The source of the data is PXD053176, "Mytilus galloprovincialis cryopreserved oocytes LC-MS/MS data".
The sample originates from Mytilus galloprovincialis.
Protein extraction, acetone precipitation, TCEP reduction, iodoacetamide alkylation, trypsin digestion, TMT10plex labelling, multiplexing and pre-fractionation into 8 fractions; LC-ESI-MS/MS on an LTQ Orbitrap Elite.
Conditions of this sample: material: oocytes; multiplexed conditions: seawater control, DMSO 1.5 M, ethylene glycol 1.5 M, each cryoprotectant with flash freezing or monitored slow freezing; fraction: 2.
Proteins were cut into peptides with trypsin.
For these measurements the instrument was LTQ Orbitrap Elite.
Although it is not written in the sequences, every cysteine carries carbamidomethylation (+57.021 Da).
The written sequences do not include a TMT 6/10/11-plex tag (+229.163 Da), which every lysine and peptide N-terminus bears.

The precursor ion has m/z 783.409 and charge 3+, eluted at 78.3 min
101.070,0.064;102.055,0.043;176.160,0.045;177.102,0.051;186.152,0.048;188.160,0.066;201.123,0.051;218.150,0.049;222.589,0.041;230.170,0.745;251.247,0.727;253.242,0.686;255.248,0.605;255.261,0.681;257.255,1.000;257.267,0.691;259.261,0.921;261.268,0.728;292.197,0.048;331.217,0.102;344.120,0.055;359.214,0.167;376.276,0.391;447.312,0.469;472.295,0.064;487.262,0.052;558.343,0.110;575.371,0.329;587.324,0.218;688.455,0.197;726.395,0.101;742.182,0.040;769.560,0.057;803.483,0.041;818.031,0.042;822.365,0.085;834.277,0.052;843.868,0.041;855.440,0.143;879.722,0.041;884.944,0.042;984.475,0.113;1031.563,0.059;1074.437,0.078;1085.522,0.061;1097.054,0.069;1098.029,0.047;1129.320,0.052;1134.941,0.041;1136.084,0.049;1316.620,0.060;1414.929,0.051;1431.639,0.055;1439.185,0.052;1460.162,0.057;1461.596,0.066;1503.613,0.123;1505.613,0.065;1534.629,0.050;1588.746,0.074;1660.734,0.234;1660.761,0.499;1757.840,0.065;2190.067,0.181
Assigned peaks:
mz,ion
101.070,Imm-Q
102.055,Imm-E
230.170,cleaved tag
331.217,a1
344.120,internal GGND
359.214,b1
376.276,y1
447.312,y2
472.295,b2
558.343,y3-NH3
575.371,y3
587.324,b3
688.455,y4
726.395,b4-NH3
803.483,y5
822.365,b13-NH3(2+)
855.440,b5-NH3
984.475,b6-NH3
1031.563,y8
1085.522,b7-NH3
1660.761,b13
Match: ELDREETSQGGNDLQAK
Confidence: 0.99
Modifications: only the fixed ones
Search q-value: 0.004
Measured neutral mass: 2347.205 Da
Stretches of unproven order: R4-Q9, G10-N12